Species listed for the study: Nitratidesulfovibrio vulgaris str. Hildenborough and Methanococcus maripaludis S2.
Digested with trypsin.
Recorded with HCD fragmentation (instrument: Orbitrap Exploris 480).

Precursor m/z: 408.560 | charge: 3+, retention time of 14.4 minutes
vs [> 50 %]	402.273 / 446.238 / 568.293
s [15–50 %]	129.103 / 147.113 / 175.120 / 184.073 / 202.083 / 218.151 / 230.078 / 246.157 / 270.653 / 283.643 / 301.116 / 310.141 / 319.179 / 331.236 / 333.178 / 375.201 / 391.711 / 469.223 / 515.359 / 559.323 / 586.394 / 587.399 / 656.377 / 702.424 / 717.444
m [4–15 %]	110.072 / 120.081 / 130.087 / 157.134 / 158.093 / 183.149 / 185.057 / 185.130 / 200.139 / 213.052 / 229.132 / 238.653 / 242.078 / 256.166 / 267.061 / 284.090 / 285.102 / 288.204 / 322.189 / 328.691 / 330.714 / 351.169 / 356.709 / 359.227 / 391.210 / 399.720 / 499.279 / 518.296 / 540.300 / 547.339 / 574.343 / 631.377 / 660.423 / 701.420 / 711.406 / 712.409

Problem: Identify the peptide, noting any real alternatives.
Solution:
#1 ALHM[Oxidation]VPLAEAR | very high, 99%

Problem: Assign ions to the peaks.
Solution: 110.072 -> H immonium, 157.134 -> a2, 158.093 -> y1-NH3, 175.120 -> y1, 185.130 -> b2, 229.132 -> y2-NH3, 246.157 -> y2, 322.189 -> b3, 328.691 -> y6^2, 333.178 -> b6^2, 375.201 -> y3, 446.238 -> y4, 469.223 -> b4, 540.300 -> a5, 559.323 -> y5, 568.293 -> b5, 656.377 -> y6

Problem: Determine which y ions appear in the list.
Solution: y1, y2, y3, y4, y5 and y6.

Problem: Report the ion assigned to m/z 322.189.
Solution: Peak at m/z 322.189, assigned b3: the first 3 residues (ALH), charge 1+.

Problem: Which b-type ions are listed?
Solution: b2, b3, b4, b5 and b6.